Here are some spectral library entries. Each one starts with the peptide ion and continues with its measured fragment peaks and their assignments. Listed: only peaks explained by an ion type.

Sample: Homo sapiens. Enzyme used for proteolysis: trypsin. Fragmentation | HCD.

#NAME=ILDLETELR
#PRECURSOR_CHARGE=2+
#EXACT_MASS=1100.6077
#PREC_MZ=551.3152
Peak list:
158.094, 1% "y1-NH3"
175.120, 9% "y1"
199.182, 48% "a2"
201.125, 7% "int. LD-CO"
215.140, 1% "int. LE-CO"
227.177, 14% "b2"
229.120, 6% "int. LD"
243.135, 1% "int. LE"
288.205, 9% "y2"
342.204, 21% "b3"
358.161, 1% "int. DLE"
417.246, 2% "y3"
518.296, 12% "y4"
647.341, 25% "y5"
760.424, 32% "y6"
857.441, 5% "y7-H2O"
858.439, 5% "y7-H2O+i"
875.450, 100% "y7"
988.534, 26% "y8"
Est. probability: 99%

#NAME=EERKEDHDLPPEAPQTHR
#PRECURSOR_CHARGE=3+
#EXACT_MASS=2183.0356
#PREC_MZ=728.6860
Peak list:
175.120, 3% "y1"
462.713, 3% "b7^2"
468.239, 6% "y8^2"
511.221, 6% "b8-H2O^2"
516.765, 100% "y9^2"
520.226, 8% "b8^2"
567.763, 13% "b9-H2O^2"
573.307, 4% "y10^2"
576.768, 39% "b9^2"
616.290, 4% "b10-H2O^2"
616.792, 5% "b10-H2O^2+i"
625.295, 18% "b10^2"
638.338, 8% "y5"
699.350, 2% "y12^2"
709.375, 6% "y6"
722.684, 7% "p-H2O^3"
723.017, 13% "p-NH3^3"
738.342, 2% "b12^2"
773.861, 4% "b13^2"
787.359, 6% "b6"
838.417, 3% "y7"
935.471, 27% "y8"
1032.523, 32% "y9"
1039.444, 11% "b8"
1124.532, 3% "a9"
1134.517, 3% "b9-H2O"
1145.605, 3% "y10"
1152.529, 34% "b9"
Est. probability: 99%

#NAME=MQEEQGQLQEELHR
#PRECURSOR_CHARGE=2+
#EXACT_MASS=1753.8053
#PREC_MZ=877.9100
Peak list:
104.053, 60% "M immonium"
175.119, 77% "y1"
241.082, 27% "int. EE-H2O"
243.079, 27% "b2-NH3"
258.108, 32% "int. QE"
259.092, 10% "int. EE"
260.106, 87% "b2"
312.177, 53% "y2"
369.140, 11% "int. QEE-H2O"
387.150, 21% "int. QEE"
389.147, 53% "b3"
425.261, 33% "y3"
518.193, 27% "b4"
554.302, 22% "y4"
555.294, 11% "y9^2"
683.348, 37% "y5"
811.401, 60% "y6"
924.492, 66% "y7"
1052.538, 19% "y8"
1109.568, 100% "y9"
1220.592, 24% "y10-NH3"
1237.617, 36% "y10"
1366.651, 29% "y11"
1495.688, 31% "y12"
Est. probability: 99%